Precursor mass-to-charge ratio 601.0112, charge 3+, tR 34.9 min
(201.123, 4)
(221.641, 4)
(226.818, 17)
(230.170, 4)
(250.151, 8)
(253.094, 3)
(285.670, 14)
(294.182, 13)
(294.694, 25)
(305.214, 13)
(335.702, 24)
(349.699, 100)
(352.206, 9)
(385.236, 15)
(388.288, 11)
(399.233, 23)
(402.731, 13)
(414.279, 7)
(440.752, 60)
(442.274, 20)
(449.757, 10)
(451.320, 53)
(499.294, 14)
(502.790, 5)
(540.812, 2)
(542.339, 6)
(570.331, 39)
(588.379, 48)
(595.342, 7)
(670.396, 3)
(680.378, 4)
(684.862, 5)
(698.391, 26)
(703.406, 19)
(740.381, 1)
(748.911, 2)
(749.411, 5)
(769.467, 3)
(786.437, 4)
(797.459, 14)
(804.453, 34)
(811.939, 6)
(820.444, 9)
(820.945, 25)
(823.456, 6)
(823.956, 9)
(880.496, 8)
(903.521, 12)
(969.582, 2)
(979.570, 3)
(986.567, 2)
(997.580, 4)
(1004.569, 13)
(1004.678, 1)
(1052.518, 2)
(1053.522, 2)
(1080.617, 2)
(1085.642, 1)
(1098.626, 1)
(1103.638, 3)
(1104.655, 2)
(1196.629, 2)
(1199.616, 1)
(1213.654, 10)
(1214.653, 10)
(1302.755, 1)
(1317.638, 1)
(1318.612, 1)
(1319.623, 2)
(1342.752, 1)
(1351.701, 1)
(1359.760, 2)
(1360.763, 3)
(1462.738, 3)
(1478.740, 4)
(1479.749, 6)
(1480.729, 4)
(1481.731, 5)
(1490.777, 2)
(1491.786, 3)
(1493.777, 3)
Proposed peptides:
1. (tmtpro)-HGAQVTVTDHK(tmtpro) - secure, 99%
Elemental formula: C66[13C]14H131N19[15N]4O23; Calculated monoisotopic mass: 1800.0139 Da; Precursor error: -1.2 ppm; Bonds covered: 10 of 10; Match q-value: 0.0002; Source protein: UDP-N-acetylmuramoylalanine--D-glutamate ligase (murD, Q6MIF8); Location: 32-42; Species: Bdellovibrio bacteriovorus; Precursor neutral mass: 1800.012 Da; Residues the ladder does not order: none
Fragment matches:
451.320,y1
588.379,y2
294.694,y2^2+
703.406,y3
352.206,y3^2+
804.453,y4
402.731,y4^2+
903.521,y5
1004.569,y6
502.790,y6^2+
1103.638,y7
1359.760,y10
680.378,y10^2+
442.274,b1
221.641,b1^2+
499.294,b2
250.151,b2^2+
570.331,b3
285.670,b3^2+
698.391,b4
349.699,b4^2+
797.459,b5
399.233,b5^2+
449.757,b6^2+
997.580,b7
1098.626,b8
1213.654,b9
786.437,y4-H2O
986.567,y6-H2O
880.496,b6-H2O
440.752,b6-H2O^2+
979.570,b7-H2O
1080.617,b8-H2O
540.812,b8-H2O^2+
1196.629,b9-NH3
414.279,a1
542.339,a3
670.396,a4
769.467,a5
969.582,a7
595.342,precursor-NH3^3+
201.123,int. VT
253.094,int. DH
305.214,tag ion
1214.653,b9 M+1
1360.763,y10 M+1

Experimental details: Species: Bdellovibrio bacteriovorus HD100. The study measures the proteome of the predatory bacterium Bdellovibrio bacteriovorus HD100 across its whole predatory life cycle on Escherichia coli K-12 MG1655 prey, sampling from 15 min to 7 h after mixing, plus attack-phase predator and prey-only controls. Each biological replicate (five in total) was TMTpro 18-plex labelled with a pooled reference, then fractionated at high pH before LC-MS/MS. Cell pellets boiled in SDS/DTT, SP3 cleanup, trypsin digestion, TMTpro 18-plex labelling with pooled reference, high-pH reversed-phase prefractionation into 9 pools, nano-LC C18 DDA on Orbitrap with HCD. Recorded for this sample: strain: HD100 and K-12 MG1655; material: cell pellet; genotype: wild type; medium: Ca/HEPES buffer. The enzyme used for digestion was trypsin. Spectrometer: Orbitrap Fusion Lumos.